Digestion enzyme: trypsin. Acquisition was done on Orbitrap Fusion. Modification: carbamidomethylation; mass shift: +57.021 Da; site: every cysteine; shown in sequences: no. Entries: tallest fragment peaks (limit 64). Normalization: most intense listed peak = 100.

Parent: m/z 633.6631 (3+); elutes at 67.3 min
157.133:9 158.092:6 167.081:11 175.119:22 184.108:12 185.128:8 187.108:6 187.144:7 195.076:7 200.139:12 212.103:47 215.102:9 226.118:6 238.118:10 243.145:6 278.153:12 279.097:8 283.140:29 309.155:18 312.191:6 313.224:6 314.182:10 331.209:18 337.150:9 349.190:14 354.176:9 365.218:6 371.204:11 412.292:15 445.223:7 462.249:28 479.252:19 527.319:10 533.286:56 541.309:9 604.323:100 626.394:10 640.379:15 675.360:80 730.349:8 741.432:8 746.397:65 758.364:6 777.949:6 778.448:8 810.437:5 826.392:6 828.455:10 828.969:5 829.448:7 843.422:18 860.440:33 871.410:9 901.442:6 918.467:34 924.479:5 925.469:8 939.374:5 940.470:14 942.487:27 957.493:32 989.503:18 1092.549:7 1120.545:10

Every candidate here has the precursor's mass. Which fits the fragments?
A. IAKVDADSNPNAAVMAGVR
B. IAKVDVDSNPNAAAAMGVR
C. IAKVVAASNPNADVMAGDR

IAKVDVDSNPNAAAAMGVR (B).

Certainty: secure
Identified fragments: a2 = 157.133, y1-NH3 = 158.092, y1 = 175.119, NP-CO internal = 184.108, b2 = 185.128, VD-CO internal = 187.108, AK internal = 200.139, NP internal = 212.103, VD internal = 215.102, PNA internal = 283.140, b3 = 313.224, y3-NH3 = 314.182, y3 = 331.209, PNAA internal = 354.176, b4 = 412.292, y4-NH3 = 445.223, y4 = 462.249, y10++ = 479.252, b5 = 527.319, y5 = 533.286, y6 = 604.323, y7 = 675.360, y8 = 746.397, b8-H2O = 810.437, y9-NH3 = 843.422, y9 = 860.440, b9-H2O = 924.479, b9-NH3 = 925.469, y10-NH3 = 940.470, b9 = 942.487, y10 = 957.493